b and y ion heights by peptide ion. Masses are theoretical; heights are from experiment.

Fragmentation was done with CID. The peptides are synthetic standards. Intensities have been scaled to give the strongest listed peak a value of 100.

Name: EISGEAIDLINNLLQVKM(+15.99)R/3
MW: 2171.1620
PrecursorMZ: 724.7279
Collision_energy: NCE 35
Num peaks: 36
243.134 2 b2
275.163 1 y4++
322.154 1 y2
330.166 2 b3
339.192 1 y5++
387.187 1 b4
395.734 2 y6++
450.249 1 y3
452.276 2 y7++
509.297 2 y8++
516.230 3 b5
549.318 1 y4
566.319 8 y9++
587.267 3 b6
622.861 13 y10++
677.376 2 y5
679.403 12 y11++
700.351 3 b7
736.916 60 y12++
790.460 3 y6
793.458 67 y13++
815.378 2 b8
828.977 100 y14++
893.498 13 y15++
903.544 4 y7
928.462 2 b9
965.525 66 y17++
999.532 1 b18++
1017.587 1 y8
1022.067 1 y18++
1041.546 1 b10
1131.630 1 y9
1155.589 1 b11
1244.714 1 y10
1269.632 1 b12
1495.800 1 b14

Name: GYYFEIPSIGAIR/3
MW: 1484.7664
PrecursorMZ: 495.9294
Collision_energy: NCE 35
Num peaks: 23
175.119 5 y1
180.124 1 y3++
221.092 49 b2
265.176 2 y5++
288.203 2 y2
308.692 2 y6++
357.219 13 y7++
359.240 5 y3
384.155 40 b3
413.761 15 y8++
478.282 100 y9++
529.346 4 y5
531.224 12 b4
551.816 61 y10++
616.378 8 y6
633.348 89 y11++
660.266 23 b5
713.430 17 y7
773.350 21 b6
826.515 4 y8
870.403 1 b7
955.557 2 y9
957.435 1 b8

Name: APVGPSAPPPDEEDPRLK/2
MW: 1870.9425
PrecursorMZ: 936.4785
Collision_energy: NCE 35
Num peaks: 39
268.166 1 b3
325.187 1 b4
416.298 1 y3
422.240 1 b5
509.272 2 b6
513.351 100 y4
549.775 1 y9++
580.309 20 b7
598.301 1 y10++
628.378 2 y5
646.828 8 y11++
677.362 1 b8
682.346 1 y12++
757.420 2 y6
774.389 7 y14++
774.414 7 b9
802.899 20 y15++
806.884 2 b16++
852.434 5 y16++
863.426 5 b17++
871.467 1 b10
886.463 14 y7
900.960 3 y17++
986.494 13 b11
1001.490 1 y8
1098.543 3 y9
1115.537 2 b12
1195.595 7 y10
1244.579 3 b13
1292.648 73 y11
1359.606 91 b14
1363.685 3 y12
1450.717 1 y13
1456.659 1 b15
1547.770 2 y14
1604.792 2 y15
1612.760 1 b16
1703.860 1 y16
1725.844 1 b17

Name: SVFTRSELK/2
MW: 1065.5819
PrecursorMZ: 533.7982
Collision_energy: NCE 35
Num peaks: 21
187.108 5 b2
238.639 1 y4++
260.197 35 y2
296.166 1 b5++
334.176 1 b3
367.214 2 y6++
389.239 1 y3
404.203 1 b7++
435.224 1 b4
440.748 44 y7++
460.745 1 b8++
476.271 5 y4
490.282 6 y8++
591.325 4 b5
632.373 4 y5
678.357 3 b6
733.420 12 y6
807.400 100 b7
880.489 38 y7
920.484 39 b8
979.557 1 y8

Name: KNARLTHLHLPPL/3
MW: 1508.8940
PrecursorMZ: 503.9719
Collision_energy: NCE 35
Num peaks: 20
229.155 23 y2
235.645 1 b4++
243.145 22 b2
292.187 6 b5++
326.207 45 y3
345.221 27 y6++
411.241 12 b7++
464.274 11 y8++
470.283 7 b4
536.312 5 b9++
576.350 10 y5
583.367 5 b5
592.854 100 b10++
634.385 3 y11++
641.381 25 b11++
684.415 5 b6
689.434 5 y6
689.907 25 b12++
691.407 31 y12++
821.474 3 b7

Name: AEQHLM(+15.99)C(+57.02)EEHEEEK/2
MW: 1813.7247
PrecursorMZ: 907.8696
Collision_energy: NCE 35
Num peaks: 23
329.146 2 b3
405.198 10 y3
466.204 12 b4
534.241 7 y4
579.289 31 b5
671.299 72 y5
705.774 17 b11++
726.324 35 b6
770.296 15 b12++
800.342 37 y6
807.830 29 y12++
834.817 100 b13++
886.355 4 b7
929.385 16 y7
1015.397 12 b8
1089.415 32 y8
1144.440 20 b9
1236.451 32 y9
1281.499 12 b10
1349.535 44 y10
1410.541 13 b11
1539.584 5 b12
1668.626 5 b13

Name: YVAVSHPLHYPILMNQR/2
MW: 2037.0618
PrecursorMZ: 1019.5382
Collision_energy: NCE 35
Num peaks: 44
303.178 1 y2
334.176 2 b3
417.220 2 y3
433.245 1 b4
434.240 1 b8++
517.776 1 y8++
520.277 1 b5
548.261 3 y4
584.301 1 b10++
586.306 2 y9++
632.827 1 b11++
657.336 14 b6
661.345 5 y5
689.369 1 b12++
691.374 7 y11++
745.911 1 b13++
754.388 1 b7
759.904 6 y12++
774.429 1 y6
803.420 10 y13++
811.432 1 b14++
852.954 9 y14++
867.472 7 b8
868.453 4 b15++
871.482 50 y7
888.472 16 y15++
932.482 1 b16++
938.007 1 y16++
1004.531 14 b9
1034.545 30 y8
1167.595 25 b10
1171.604 23 y9
1264.647 1 b11
1284.688 7 y10
1377.731 4 b12
1381.741 100 y11
1490.815 3 b13
1518.800 6 y12
1605.832 7 y13
1621.856 3 b14
1704.900 1 y14
1735.899 1 b15
1775.937 1 y15
1863.957 2 b16

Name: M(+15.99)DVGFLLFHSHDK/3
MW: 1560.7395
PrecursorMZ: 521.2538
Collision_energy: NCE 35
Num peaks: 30
147.113 1 y1
200.103 1 y3++
243.619 1 y4++
262.140 10 y2
263.070 19 b2
312.148 4 y5++
362.138 35 b3
385.683 6 y6++
399.199 2 y3
419.159 2 b4
486.231 8 y4
498.767 21 y8++
566.228 2 b5
572.301 19 y9++
600.812 100 y10++
623.290 8 y5
650.811 91 b11++
679.312 4 b6
707.859 39 y12++
708.324 39 b12++
770.358 7 y6
792.396 4 b7
883.442 2 y7
939.464 3 b8
996.526 1 y8
1076.523 1 b9
1143.595 1 y9
1163.555 1 b10
1200.616 1 y10
1299.684 1 y11

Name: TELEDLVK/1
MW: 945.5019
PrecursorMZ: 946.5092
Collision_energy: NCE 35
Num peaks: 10
344.182 9 b3
359.265 28 y3
473.224 14 b4
474.292 29 y4
588.251 46 b5
603.335 16 y5
701.335 96 b6
716.419 100 y6
800.404 79 b7
845.461 4 y7

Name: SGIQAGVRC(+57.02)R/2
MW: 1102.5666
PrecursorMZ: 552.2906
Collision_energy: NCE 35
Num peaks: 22
175.119 44 y1
258.145 57 b3
324.174 33 y5++
335.150 100 y2
359.693 36 y6++
385.219 15 b8++
386.203 55 b4
423.722 41 y7++
457.241 84 b5
465.235 3 b9++
480.264 64 y8++
491.251 50 y3
508.775 41 y9++
514.262 16 b6
590.319 12 y4
613.330 37 b7
647.341 65 y5
718.378 72 y6
769.432 99 b8
846.436 15 y7
929.462 90 b9
959.520 2 y8

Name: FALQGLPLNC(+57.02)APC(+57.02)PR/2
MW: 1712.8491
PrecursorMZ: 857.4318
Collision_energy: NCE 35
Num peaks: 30
272.172 1 y2
332.197 1 b3
432.202 1 y3
460.255 2 b4
517.277 2 b5
529.255 15 y4
542.755 1 y9++
599.297 1 y10++
600.292 6 y5
627.808 1 y11++
630.361 17 b6
691.837 7 y12++
727.414 1 b7
748.379 8 y13++
760.323 4 y6
783.898 1 y14++
840.498 3 b8
874.366 5 y7
954.541 2 b9
987.450 1 y8
1084.503 100 y9
1114.571 3 b10
1185.609 7 b11
1197.587 3 y10
1254.608 14 y11
1282.661 1 b12
1382.667 1 y12
1442.692 2 b13
1539.745 1 b14
1566.788 1 y14

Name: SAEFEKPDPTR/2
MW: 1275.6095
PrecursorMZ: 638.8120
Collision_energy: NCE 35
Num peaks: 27
276.167 1 y2
288.119 5 b3
293.153 1 y5++
346.666 1 b6++
357.201 2 y6++
373.219 100 y3
395.193 1 b7++
421.722 1 y7++
435.187 4 b4
452.706 1 b8++
488.246 2 y4
495.256 13 y8++
501.232 1 b9++
559.777 10 y9++
564.230 11 b5
585.299 49 y5
595.296 2 y10++
692.325 3 b6
713.394 20 y6
789.378 1 b7
842.437 12 y7
904.405 87 b8
989.505 6 y8
1001.457 1 b9
1102.505 2 b10
1118.548 2 y9
1189.585 1 y10

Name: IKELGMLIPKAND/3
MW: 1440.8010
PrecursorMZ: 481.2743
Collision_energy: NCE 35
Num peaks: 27
224.114 1 y4++
242.186 2 b2
248.088 1 y2
272.640 14 y5++
319.125 1 y3
329.182 5 y6++
336.691 1 b6++
371.229 1 b3
385.724 2 y7++
393.233 9 b7++
447.220 1 y4
449.775 66 b8++
484.313 1 b4
498.302 1 b9++
541.334 1 b5
544.273 100 y5
562.349 1 b10++
597.868 1 b11++
600.818 1 y11++
654.889 3 b12++
657.357 8 y6
664.866 1 y12++
672.375 5 b6
770.441 7 y7
785.459 22 b7
898.543 5 b8
901.481 1 y8